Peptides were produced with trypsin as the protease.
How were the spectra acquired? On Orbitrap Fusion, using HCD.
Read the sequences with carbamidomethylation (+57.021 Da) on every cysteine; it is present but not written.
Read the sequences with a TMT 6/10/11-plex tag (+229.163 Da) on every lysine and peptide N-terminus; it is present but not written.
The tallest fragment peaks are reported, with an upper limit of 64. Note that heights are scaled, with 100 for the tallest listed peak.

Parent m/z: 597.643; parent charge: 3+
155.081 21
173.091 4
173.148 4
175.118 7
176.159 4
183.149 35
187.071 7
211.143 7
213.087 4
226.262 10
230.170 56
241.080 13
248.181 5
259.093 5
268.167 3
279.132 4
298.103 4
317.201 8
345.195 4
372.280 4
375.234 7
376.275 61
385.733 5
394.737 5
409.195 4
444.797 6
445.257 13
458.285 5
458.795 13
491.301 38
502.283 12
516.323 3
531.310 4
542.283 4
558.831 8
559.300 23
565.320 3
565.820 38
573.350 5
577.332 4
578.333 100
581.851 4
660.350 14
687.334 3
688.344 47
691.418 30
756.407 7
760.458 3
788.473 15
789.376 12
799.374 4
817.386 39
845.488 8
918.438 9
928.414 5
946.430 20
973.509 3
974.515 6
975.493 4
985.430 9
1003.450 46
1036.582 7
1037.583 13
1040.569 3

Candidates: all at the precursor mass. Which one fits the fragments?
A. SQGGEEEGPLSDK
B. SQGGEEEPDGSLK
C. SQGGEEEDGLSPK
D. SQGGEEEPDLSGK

Candidate A. b and y ions that find a matching peak: 15 for A, 9 for B, 9 for C and 9 for D.

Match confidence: 0.99
Labelled peaks:
155.081	GP internal
183.149	PL-CO internal
187.071	GE internal
211.143	PL internal
230.170	intact tag
241.080	EE-H2O internal
259.093	EE internal
268.167	GPL internal
317.201	b1
376.275	y1
385.733	y5-H2O²⁺
394.737	y5²⁺
445.257	b2
491.301	y2
502.283	b3
531.310	a4
559.300	b4
578.333	y3
660.350	a5
688.344	b5
691.418	y4
788.473	y5
799.374	b6-H2O
817.386	b6
845.488	y6
918.438	a7
928.414	b7-H2O
946.430	b7
985.430	b8-H2O
1003.450	b8